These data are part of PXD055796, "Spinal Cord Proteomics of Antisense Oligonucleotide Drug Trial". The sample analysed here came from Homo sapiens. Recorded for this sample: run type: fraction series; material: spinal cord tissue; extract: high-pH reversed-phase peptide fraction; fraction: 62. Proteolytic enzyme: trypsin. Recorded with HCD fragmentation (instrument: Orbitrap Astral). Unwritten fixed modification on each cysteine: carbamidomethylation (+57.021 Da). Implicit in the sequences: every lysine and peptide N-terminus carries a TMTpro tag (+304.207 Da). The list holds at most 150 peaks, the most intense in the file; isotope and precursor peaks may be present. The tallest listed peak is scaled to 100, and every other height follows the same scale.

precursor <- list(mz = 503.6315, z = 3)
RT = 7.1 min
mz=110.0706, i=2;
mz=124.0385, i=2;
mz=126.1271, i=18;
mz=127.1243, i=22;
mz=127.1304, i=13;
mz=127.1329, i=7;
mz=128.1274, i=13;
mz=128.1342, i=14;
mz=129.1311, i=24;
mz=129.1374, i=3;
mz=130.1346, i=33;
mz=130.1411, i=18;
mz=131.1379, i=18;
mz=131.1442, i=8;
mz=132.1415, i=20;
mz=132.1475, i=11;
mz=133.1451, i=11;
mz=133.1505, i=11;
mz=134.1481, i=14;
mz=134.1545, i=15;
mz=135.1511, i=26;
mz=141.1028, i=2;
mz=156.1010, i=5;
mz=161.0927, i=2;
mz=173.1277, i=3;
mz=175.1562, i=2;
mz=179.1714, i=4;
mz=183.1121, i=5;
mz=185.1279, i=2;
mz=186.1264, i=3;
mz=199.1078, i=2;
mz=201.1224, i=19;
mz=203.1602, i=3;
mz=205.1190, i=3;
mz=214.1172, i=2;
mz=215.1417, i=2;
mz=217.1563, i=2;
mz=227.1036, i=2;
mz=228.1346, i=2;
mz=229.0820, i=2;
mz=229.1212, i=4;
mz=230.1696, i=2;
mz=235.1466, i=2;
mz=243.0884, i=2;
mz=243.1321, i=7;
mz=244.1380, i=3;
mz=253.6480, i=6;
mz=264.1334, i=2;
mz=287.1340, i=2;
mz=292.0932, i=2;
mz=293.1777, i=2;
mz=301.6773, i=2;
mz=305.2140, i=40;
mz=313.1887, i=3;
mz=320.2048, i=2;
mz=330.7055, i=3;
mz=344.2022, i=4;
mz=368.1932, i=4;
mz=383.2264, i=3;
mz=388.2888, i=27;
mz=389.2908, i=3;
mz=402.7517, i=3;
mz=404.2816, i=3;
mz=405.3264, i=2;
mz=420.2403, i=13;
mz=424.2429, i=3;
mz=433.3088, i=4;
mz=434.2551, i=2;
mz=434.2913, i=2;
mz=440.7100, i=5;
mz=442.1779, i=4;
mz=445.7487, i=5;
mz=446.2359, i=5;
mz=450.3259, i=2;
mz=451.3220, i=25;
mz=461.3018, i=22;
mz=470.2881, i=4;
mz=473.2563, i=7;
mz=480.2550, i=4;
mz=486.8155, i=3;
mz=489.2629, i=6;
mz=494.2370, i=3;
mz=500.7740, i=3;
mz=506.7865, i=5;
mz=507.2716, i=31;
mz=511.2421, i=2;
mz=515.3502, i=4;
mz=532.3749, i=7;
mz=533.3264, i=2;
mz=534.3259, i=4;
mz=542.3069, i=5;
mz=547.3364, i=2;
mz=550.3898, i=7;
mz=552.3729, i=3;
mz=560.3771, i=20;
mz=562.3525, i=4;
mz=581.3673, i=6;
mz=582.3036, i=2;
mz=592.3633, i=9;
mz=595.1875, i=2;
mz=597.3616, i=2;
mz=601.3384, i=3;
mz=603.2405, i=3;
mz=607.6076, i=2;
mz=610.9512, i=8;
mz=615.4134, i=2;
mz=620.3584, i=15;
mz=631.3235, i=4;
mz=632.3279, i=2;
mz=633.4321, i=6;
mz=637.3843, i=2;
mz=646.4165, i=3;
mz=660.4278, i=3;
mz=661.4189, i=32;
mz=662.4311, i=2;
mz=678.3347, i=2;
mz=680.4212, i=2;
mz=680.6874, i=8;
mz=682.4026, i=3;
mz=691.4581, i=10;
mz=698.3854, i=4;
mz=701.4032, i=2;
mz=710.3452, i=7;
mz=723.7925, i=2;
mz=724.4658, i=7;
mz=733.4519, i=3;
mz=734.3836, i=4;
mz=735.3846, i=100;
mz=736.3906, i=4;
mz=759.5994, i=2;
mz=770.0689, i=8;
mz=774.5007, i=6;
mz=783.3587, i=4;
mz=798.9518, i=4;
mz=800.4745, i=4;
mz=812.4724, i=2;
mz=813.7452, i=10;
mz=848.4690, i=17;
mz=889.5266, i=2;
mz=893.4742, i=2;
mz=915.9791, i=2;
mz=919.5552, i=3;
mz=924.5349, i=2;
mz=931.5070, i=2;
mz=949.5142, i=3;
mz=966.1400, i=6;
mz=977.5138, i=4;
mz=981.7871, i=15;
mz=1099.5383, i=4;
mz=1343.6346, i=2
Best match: DSLDIE[-18.0106]VK 0.90
PTMs: dehydration on E6
Chemical formula: C55[13C]14H115N11[15N]4O21
Mass error: -1.1 ppm
Cleavages seen: 7 of 7
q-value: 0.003
Identified fragments: 451.3220 y1 +K, 550.3898 y2 +V, 661.4189 y3 +E[-18.0106], 774.5007 y4 +I, 889.5266 y5 +D, 420.2403 b1 +D, 507.2716 b2 +S, 620.3584 b3 +L, 735.3846 b4 +D, 848.4690 b5 +I, 433.3088 y1-H2O, 434.2913 y1-NH3, 532.3749 y2-H2O, 489.2629 b2-H2O, 592.3633 a3, 305.2140 cleaved tag, 126.1271 reporter, 127.1243 reporter, 127.1304 reporter, 127.1329 reporter, 128.1274 reporter, 128.1342 reporter, 129.1311 reporter, 129.1374 reporter, 130.1346 reporter, 130.1411 reporter, 131.1379 reporter, 131.1442 reporter, 132.1415 reporter, 132.1475 reporter, 133.1451 reporter, 133.1505 reporter, 134.1481 reporter, 134.1545 reporter, 135.1511 reporter, 736.3906 b4 iso1